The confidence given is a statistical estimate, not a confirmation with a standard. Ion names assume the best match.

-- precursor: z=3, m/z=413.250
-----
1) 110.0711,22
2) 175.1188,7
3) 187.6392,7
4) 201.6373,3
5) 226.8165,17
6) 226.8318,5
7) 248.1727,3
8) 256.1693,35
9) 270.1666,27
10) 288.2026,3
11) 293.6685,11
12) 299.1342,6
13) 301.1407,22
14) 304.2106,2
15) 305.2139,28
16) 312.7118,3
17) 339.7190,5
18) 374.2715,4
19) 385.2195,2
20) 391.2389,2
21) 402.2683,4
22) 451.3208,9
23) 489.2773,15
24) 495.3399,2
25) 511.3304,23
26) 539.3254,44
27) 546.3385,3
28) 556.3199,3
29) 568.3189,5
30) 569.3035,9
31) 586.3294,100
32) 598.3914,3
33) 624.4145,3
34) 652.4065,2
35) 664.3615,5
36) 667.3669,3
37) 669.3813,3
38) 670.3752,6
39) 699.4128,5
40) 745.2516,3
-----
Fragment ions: y1 (175.1188), y2 (288.2026), y4 (489.2773), y5 (586.3294), y5^2 (293.6685), y6 (699.4128), b1 (402.2683), b2 (539.3254), b2^2 (270.1666), b3 (652.4065), y3-17 (385.2195), y5-18 (568.3189), y5-17 (569.3035), a1 (374.2715), a2 (511.3304), a3 (624.4145), internal-PSN (299.1342), imm(H) (110.0711), whole tag (305.2139)
Sequence: [+304.2071]-PHIPSNLR
Estimated confidence: very high
Mods: a TMTpro tag on the N-terminus
Chemical formula: C49[13C]7H93N15[15N]2O14
Cleavages seen: 6 of 7
Observed mass: 1236.728 Da
Termini: one end was not made by the enzyme
Order taken from the database: S5-N6

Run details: enzyme=trypsin. The experiment used Orbitrap Fusion Lumos as its mass spectrometer.